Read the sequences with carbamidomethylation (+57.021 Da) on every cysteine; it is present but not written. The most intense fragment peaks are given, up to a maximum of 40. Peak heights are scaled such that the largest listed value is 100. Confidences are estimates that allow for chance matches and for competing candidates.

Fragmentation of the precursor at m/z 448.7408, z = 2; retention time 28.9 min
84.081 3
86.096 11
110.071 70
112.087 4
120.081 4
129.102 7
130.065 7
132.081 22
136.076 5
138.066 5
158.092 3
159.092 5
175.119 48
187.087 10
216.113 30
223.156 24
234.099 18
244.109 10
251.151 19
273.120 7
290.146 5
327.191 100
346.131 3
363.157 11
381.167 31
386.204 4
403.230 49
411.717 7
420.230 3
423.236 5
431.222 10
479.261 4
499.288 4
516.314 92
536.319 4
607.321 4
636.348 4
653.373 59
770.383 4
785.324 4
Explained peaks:
175.119: y1 +R
290.146: y2 +D
403.230: y3 +L
516.314: y4 +I
653.373: y5 +H
327.191: y5(2+)
420.230: y6(2+) +W
244.109: b2 +GW
381.167: b3 +H
158.092: y1-17
273.120: y2-17
386.204: y3-17
499.288: y4-17
636.348: y5-17
411.717: y6-17(2+)
363.157: b3-18
216.113: a2
223.156: internal-HI-28
251.151: internal-HI
479.261: internal-HILD
86.096: L/I immonium
110.071: H immonium
112.087: R-17 immonium
159.092: W immonium
Top hit: GWHILDR
Confidence: secure, 99%
Other contenders: none in contention
PTMs: none
Molecular formula: C41H61N13O10
Precursor mass error: +0.7 ppm
Matched intensity: 84%
Cleavage: one end was not made by the enzyme

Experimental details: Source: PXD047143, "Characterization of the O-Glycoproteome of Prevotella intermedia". Sample: Prevotella intermedia ATCC 25611 = DSM 20706. Sample conditions: strain: ATCC 25611. The sample was digested using trypsin. Instrument | Orbitrap Fusion Lumos.